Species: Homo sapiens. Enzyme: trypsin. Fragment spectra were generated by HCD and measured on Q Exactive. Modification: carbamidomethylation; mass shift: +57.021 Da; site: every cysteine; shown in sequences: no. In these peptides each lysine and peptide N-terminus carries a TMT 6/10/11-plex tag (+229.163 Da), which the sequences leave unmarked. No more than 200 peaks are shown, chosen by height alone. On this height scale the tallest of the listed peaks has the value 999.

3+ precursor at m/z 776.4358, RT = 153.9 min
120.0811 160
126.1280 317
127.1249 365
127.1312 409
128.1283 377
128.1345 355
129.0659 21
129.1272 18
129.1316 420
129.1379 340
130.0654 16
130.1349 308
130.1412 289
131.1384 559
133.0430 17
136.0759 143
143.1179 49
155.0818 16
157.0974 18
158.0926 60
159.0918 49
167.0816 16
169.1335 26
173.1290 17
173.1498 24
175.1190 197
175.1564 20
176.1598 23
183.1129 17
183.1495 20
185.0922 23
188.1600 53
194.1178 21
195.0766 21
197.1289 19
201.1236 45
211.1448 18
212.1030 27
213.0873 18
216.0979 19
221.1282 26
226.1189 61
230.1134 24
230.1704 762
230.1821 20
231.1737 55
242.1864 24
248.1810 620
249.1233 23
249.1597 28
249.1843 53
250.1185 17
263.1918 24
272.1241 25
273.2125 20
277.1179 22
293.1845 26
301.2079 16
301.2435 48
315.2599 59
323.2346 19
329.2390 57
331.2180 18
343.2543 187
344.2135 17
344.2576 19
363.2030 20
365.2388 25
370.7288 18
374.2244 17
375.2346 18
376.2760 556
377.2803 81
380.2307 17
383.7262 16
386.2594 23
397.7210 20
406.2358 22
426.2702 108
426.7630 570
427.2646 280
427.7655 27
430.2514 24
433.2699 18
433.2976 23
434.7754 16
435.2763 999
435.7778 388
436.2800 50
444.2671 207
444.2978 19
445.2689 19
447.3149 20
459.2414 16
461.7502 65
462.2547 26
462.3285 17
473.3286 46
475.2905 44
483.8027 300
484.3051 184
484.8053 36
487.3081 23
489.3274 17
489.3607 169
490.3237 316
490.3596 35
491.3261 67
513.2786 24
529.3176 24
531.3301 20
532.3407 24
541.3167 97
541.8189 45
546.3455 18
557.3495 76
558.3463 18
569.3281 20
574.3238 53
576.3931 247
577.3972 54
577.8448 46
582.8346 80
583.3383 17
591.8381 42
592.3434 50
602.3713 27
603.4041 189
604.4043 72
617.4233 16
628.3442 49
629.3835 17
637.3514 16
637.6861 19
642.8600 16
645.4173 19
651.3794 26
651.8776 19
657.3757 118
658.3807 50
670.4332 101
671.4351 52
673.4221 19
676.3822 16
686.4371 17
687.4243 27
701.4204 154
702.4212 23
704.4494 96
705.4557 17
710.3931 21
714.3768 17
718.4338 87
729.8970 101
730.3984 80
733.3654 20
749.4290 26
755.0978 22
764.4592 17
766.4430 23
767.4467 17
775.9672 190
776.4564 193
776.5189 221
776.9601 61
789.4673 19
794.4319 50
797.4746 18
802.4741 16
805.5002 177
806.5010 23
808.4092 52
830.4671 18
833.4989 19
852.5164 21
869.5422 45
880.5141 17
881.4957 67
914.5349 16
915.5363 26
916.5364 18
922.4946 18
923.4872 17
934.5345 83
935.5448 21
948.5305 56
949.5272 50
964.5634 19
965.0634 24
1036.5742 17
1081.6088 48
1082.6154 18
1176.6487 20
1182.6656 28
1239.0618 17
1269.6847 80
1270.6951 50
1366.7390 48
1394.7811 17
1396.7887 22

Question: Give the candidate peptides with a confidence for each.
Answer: {"LFPNM[+15.9949]LPSTFETQSLK": "probable, 90%"}

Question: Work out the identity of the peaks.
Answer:
y1+: 376.2760
y2+: 489.3607
y3+: 576.3931
y4+: 704.4494
y5+: 805.5002
y6+: 934.5345
y7+: 1081.6088
y7++: 541.3167
y8+: 1182.6656
y8++: 591.8381
y9+: 1269.6847
y10+: 1366.7390
b1+: 343.2543
b2+: 490.3237
b4+: 701.4204
y4-H2O+: 686.4371
y4-NH3+: 687.4243
y4-NH3++: 344.2135
y8-H2O++: 582.8346
a1+: 315.2599
a2+: 462.3285
a4+: 673.4221
parent-CH4SO+++: 755.0978
immonium F: 120.0811
tag ion: 230.1704
reporter ion: 126.1280
reporter ion: 127.1249
reporter ion: 127.1312
reporter ion: 128.1283
reporter ion: 128.1345
reporter ion: 129.1272
reporter ion: 129.1316
reporter ion: 129.1379
reporter ion: 130.1349
reporter ion: 130.1412
reporter ion: 131.1384
tag ion iso1: 231.1737
b1+ iso1: 344.2576
y1+ iso1: 377.2803
y2+ iso1: 490.3596
b2+ iso1: 491.3261
y7++ iso1: 541.8189
y3+ iso1: 577.3972
y8-H2O++ iso1: 583.3383
y8++ iso1: 592.3434
b4+ iso1: 702.4212
y4+ iso1: 705.4557
y5+ iso1: 806.5010
y6+ iso1: 935.5448
y7+ iso1: 1082.6154
y9+ iso1: 1270.6951

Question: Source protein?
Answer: Mitochondrial proton/calcium exchanger protein (LETM1, O95202), residues 231 to 246.

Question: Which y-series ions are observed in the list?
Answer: y1, y2, y3, y4, y5, y6, y7, y8, y9 and y10.

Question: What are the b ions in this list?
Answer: b1, b2 and b4.

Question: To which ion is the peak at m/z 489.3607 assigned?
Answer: That peak, m/z 489.3607, is y2+: the last 2 residues (LK), charge 1+.